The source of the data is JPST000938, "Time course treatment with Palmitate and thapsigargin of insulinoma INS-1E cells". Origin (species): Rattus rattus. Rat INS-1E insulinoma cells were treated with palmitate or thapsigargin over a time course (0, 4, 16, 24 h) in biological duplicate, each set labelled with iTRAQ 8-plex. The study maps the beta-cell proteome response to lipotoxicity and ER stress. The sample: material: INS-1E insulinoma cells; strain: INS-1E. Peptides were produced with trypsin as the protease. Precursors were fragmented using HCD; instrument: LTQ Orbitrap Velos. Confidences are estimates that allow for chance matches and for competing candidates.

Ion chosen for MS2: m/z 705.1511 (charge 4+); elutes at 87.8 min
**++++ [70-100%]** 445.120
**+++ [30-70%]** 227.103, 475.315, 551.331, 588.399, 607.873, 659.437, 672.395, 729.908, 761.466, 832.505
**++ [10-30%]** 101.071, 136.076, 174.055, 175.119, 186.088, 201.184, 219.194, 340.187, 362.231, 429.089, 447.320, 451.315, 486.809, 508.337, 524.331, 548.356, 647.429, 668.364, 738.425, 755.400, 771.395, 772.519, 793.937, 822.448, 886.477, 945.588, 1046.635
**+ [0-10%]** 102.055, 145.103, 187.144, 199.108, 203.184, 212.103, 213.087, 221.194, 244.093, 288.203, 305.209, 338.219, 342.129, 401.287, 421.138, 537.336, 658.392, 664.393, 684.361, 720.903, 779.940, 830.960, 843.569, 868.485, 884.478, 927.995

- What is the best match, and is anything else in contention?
    [iTRAQ8plex]-GLLRVEELEDQGQTLANVFILR	99%

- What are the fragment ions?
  [(175.119, "y1"), (288.203, "y2"), (401.287, "y3"), (548.356, "y4"), (647.429, "y5"), (761.466, "y6"), (832.505, "y7"), (945.588, "y8"), (1046.635, "y9"), (362.231, "b1"), (475.315, "b2"), (588.399, "b3"), (843.569, "b5"), (486.809, "b6^2"), (551.331, "b7^2"), (607.873, "b8^2"), (672.395, "b9^2"), (729.908, "b10^2"), (793.937, "b11^2"), (822.448, "b12^2"), (886.477, "b13^2"), (720.903, "b10-H2O^2"), (927.995, "b14-H2O^2"), (447.320, "a2"), (186.088, "int QG"), (244.093, "int DQ"), (101.071, "Q immonium"), (102.055, "E immonium"), (305.209, "whole tag")]

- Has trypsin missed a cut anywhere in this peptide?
  No cut occurred after R4, so the count is 1.

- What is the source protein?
  Ephexin-1 (Ngef, Q5BKC9, Rattus norvegicus), residues 537 to 558.

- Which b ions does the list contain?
  b1, b2, b3, b5, b6, b7, b8, b9, b10, b11, b12 and b13.